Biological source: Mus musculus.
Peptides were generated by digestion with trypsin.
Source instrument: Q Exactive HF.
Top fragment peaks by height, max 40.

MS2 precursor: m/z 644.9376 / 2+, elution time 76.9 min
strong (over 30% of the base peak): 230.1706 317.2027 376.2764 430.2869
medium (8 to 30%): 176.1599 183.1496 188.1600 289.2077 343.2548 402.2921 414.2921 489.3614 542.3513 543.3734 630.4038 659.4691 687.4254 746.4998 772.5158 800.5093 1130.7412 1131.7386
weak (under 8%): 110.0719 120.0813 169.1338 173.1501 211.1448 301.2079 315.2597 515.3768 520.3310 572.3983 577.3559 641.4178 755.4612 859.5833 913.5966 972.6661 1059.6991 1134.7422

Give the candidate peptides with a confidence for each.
{"[TMT6plex]-SLLSGLLK[TMT6plex]": "98%"}

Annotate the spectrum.
230.1706  whole tag
289.2077  a1
317.2027  b1
376.2764  y1
402.2921  a2
430.2869  b2
489.3614  y2
515.3768  a3
543.3734  b3
630.4038  b4
659.4691  y4
687.4254  b5
746.4998  y5
772.5158  a6
800.5093  b6
859.5833  y6
913.5966  b7
972.6661  y7